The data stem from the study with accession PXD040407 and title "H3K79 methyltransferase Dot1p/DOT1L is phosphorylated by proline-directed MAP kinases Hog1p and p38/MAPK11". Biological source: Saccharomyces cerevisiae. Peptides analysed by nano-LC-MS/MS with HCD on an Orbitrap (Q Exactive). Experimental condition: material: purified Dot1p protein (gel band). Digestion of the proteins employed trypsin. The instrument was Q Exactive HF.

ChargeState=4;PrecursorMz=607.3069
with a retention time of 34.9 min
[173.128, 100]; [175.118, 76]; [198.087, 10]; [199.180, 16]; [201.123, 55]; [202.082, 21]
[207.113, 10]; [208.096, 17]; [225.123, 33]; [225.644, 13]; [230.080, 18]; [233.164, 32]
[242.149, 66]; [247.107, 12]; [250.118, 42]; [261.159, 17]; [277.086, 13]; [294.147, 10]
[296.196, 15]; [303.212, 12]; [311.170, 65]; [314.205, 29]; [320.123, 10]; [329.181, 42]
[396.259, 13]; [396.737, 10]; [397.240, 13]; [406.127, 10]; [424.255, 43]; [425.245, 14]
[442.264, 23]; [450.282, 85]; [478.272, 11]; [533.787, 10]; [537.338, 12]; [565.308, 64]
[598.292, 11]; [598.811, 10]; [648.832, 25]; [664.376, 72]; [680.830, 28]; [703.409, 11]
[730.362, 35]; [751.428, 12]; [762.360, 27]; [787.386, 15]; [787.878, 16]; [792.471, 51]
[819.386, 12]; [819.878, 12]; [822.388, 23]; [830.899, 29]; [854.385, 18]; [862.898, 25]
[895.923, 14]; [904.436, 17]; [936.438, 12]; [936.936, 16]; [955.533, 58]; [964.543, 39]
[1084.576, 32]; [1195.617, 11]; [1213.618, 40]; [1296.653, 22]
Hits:
- LQSILFSNYM(ox)EEYKVDFKR (high)
PTMs: oxidation on M10 | Precursor mass error: -0.1 ppm | Backbone bonds with an ion: 17 of 18 | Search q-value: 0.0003 | Protein: Histone-lysine N-methyltransferase, H3 lysine-79 specific (DOT1, Q04089) | Organism: Saccharomyces cerevisiae | Neutral mass: 2425.198 Da
Fragment assignments: internal-SI-28 = 173.128, y1 = 175.118, internal-SI = 201.123, internal-SN = 202.082, b2-17 = 225.123, y3^2 = 225.644, internal-LF-28 = 233.164, b2 = 242.149, internal-LF = 261.159, internal-M(ox)E = 277.086, internal-SIL-18 = 296.196, y2 = 303.212, b3-18 = 311.170, internal-SIL = 314.205, b3 = 329.181, y6^2 = 396.737, internal-M(ox)EE = 406.127, b4-18 = 424.255, b4 = 442.264, y3 = 450.282, y7^2 = 478.272, y8-18^2 = 533.787, b5-18 = 537.338, y4 = 565.308, y10-64^2 = 648.832, y5 = 664.376, y10^2 = 680.830, y11-64^2 = 730.362, y11^2 = 762.360, y12-64^2 = 787.386, y6 = 792.471, y12^2 = 819.386, y13-64^2 = 830.899, y13-17^2 = 854.385, y13^2 = 862.898, y14-64^2 = 904.436, y14^2 = 936.438, y14^2 13C = 936.936, y7 = 955.533, y8 = 1084.576, y9-18 = 1195.617, y9 = 1213.618, y10-64 = 1296.653